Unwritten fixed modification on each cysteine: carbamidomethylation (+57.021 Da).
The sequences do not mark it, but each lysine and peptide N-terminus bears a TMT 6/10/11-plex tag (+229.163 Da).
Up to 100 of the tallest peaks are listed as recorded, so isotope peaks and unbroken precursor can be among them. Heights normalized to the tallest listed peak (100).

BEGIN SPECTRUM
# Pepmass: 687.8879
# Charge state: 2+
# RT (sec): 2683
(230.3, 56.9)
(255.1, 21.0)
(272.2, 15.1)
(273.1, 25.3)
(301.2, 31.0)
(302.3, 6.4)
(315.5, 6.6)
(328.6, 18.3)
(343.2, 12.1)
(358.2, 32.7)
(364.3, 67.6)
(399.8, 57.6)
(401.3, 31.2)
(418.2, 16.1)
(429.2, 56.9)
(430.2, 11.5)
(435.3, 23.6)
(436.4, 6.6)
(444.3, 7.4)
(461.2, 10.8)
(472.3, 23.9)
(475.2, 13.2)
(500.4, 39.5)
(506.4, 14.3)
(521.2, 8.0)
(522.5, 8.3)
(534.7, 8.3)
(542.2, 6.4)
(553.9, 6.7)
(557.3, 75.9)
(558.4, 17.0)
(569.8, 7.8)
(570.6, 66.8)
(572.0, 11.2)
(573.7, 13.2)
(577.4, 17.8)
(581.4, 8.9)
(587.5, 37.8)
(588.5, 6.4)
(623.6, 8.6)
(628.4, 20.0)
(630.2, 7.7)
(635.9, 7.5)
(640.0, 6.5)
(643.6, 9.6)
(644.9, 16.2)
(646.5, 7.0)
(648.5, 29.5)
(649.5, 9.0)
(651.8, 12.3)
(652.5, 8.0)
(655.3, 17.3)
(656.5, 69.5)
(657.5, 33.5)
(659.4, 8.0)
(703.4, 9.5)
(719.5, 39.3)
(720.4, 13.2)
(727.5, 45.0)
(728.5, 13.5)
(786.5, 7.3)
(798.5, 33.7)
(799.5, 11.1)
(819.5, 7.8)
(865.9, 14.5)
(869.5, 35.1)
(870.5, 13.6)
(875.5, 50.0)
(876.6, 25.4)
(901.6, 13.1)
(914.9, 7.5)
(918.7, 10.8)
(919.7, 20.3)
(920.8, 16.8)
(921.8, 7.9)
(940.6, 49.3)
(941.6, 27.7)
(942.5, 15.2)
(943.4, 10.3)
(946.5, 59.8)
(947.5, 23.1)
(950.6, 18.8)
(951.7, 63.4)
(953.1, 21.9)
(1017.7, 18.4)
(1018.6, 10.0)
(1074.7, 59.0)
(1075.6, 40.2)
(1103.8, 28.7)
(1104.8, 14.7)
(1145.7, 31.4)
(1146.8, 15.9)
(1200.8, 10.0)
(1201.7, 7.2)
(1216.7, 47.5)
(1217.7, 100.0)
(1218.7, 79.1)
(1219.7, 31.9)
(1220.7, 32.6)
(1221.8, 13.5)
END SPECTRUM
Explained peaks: 272.2 [y2+], 435.3 [y3+], 506.4 [y4+], 577.4 [y5+], 648.5 [y6+], 719.5 [y7+], 875.5 [y9+], 946.5 [y10+], 1017.7 [y11+], 1074.7 [y12+], 301.2 [b1+], 358.2 [b2+], 429.2 [b3+], 500.4 [b4+], 557.3 [b5+], 656.5 [b6+], 727.5 [b7+], 798.5 [b8+], 869.5 [b9+], 940.6 [b10+], 1103.8 [b11+], 1200.8 [b12+], 418.2 [y3-NH3+], 401.3 [a3+], 472.3 [a4+], 430.2 [b3+ 13C], 436.4 [y3+ 13C], 558.4 [b5+ 13C], 649.5 [y6+ 13C], 657.5 [b6+ 13C], 720.4 [y7+ 13C], 728.5 [b7+ 13C], 799.5 [b8+ 13C], 870.5 [b9+ 13C], 876.6 [y9+ 13C], 941.6 [b10+ 13C], 947.5 [y10+ 13C], 1018.6 [y11+ 13C], 1075.6 [y12+ 13C], 1104.8 [b11+ 13C], 1201.7 [b12+ 13C]
Proposed peptides: {"AGAAGVAAAAYPR": 0.99}
Modifications: only the fixed ones | Formula: C58[13C]4H100N17[15N]O17 | Error: -0.4 ppm | Matched intensity: 49% | Protein match: Uncharacterized protein (PECAL_3P26160, A0A8J2WXN3) | Position in protein: 292-304 | Taxon: Pelagomonas calceolata | Measured neutral mass: 1373.761 Da | Order not shown by the fragments: none

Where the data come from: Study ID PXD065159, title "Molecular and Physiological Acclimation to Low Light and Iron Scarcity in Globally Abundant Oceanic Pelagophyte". The sample originates from Pelagomonas calceolata. The sample: strain: CCMP1756; material: cells; medium: Aquil synthetic seawater; mixed conditions: iron replete, deplete and resupply at high and low light, day and night, plus pooled reference; fraction: 10. The protein sample was treated with trypsin for digestion. Spectra from LTQ Orbitrap Velos, fragmentation method CID. The fragment scans are low resolution (about ±0.5 m/z).